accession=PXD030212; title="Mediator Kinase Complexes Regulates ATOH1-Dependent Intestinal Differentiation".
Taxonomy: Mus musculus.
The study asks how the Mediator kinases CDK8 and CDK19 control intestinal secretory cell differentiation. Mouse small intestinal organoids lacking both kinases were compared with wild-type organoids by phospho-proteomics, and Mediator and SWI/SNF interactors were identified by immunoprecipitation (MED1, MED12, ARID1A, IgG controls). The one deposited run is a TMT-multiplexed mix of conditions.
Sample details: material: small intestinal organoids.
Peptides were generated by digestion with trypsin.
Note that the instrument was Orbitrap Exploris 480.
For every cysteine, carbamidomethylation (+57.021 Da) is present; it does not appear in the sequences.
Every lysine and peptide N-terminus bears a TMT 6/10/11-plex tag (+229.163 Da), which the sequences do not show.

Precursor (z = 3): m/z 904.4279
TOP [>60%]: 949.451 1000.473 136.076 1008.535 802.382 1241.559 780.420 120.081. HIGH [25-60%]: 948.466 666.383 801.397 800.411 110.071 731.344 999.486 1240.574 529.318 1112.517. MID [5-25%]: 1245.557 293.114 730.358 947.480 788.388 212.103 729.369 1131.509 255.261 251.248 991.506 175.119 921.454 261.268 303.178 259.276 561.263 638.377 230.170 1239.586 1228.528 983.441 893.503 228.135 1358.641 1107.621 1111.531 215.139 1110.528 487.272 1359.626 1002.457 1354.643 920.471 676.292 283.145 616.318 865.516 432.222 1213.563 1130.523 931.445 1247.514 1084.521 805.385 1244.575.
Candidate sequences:
#1 EQQ[Deamidated]NAFYEILNMPN[Deamidated]LNEEQR | 40%
#2 EQQ[Deamidated]NAFYEILNMPNLN[Deamidated]EEQR | 35%
#3 EQQN[Deamidated]AFYEILNMPN[Deamidated]LNEEQR | 5%
#4 EQQN[Deamidated]AFYEILNMPNLN[Deamidated]EEQR | 5%
The fragments leave the site open.
Protein's organism: Staphylococcus aureus
Observed mass: 2710.262 Da
Peak identities, assuming the first: 120.081: imm(F) | 136.076: imm(Y) | 175.119: y1 | 230.170: tag ion | 303.178: y2 | 432.222: y3 | 487.272: b2 | 561.263: y4 | 616.318: b3 | 730.358: b4 | 788.388: y6 | 801.397: b5 | 920.471: a6 | 931.445: b6-NH3 | 948.466: b6 | 983.441: y8-NH3 | 1000.473: y8 | 1111.531: b7 | 1131.509: y9 | 1228.528: y10-NH3 | 1240.574: b8 | 1245.557: y10 | 1358.641: y11